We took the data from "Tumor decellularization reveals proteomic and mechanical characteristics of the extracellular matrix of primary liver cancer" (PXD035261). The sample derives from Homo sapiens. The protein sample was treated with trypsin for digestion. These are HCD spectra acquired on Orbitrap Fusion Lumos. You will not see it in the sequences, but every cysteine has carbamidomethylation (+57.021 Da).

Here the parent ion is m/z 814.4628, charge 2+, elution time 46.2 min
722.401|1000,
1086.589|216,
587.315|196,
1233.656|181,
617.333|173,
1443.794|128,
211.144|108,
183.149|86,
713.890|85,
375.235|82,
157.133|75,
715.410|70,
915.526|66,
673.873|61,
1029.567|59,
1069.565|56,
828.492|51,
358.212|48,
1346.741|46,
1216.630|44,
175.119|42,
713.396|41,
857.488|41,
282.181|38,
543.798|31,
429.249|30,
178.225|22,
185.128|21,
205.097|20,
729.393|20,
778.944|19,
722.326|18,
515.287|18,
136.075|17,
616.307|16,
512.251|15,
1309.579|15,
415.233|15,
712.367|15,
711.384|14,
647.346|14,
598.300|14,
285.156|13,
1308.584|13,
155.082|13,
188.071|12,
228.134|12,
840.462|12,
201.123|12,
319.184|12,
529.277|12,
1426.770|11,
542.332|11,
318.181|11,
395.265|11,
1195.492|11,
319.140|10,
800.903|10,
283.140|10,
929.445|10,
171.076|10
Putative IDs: {"AIPLFGNSLKPDSLR": "99%"}
Error: +1.0 ppm
Matched intensity: 89%
Bond coverage: 12 of 14
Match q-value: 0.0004
Source protein: Aldo-keto reductase family 7 member A3 (AKR7A3, O95154)
Observed mass: 1626.911 Da
Peak annotations:
157.133,a2
175.119,y1
183.149,internal-IP-CO
185.128,b2
201.123,internal-SL
205.097,internal-FG
211.144,internal-IP
282.181,b3
318.181,internal-LFG
319.140,internal-FGN
358.212,y3-NH3
375.235,y3
395.265,b4
415.233,internal-PLFG
515.287,y9++
529.277,internal-PLFGN
542.332,b5
543.798,y10++
587.315,y5
616.307,internal-PLFGNS
617.333,y11++
673.873,y12++
713.396,b7
713.890,y13-NH3++
715.410,y6
722.401,y13++
778.944,y14++
828.492,y7
915.526,y8
1029.567,y9
1069.565,y10-NH3
1086.589,y10
1216.630,y11-NH3
1233.656,y11
1346.741,y12
1426.770,y13-NH3
1443.794,y13